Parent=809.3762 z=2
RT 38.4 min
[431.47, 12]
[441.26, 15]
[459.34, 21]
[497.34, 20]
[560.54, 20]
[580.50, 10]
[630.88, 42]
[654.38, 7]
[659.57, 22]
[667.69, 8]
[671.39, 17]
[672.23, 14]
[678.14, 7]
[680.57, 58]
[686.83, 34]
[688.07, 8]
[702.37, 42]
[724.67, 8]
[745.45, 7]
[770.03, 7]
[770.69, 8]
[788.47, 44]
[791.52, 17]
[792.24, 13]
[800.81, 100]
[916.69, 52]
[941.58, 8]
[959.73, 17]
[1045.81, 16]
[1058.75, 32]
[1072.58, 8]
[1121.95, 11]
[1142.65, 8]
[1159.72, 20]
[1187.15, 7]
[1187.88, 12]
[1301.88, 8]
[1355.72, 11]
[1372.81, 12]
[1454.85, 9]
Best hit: C(pyrocam)DVTNEKEVENAVK
How sure: 0.75
Next best: another sequence or form (0.25)
Explained peaks:
  431.47 y4
  441.26 b4-H2O
  459.34 b4
  560.54 y5
  580.50 y10^2+
  630.88 y11^2+
  659.57 y6
  678.14 b12-H2O^2+
  680.57 y12^2+
  702.37 b6
  770.69 y7-H2O
  788.47 y7
  800.81 parent-H2O^2+
  916.69 y8
  941.58 b8-H2O
  959.73 b8
  1045.81 y9
  1058.75 b9
  1142.65 y10-NH3
  1159.72 y10
  1187.88 b10
  1301.88 b11
  1355.72 b12-NH3
  1372.81 b12
  1454.85 b13-NH3

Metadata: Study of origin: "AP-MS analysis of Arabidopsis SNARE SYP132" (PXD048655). The sample was prepared from Arabidopsis thaliana. Experimental condition: material: plasma membrane fraction, GFP-trap co-immunoprecipitate. Proteins were cut into peptides with trypsin. These are CID spectra acquired on LTQ Orbitrap Elite. Fragments were measured at unit resolution, so match them within 0.5 m/z.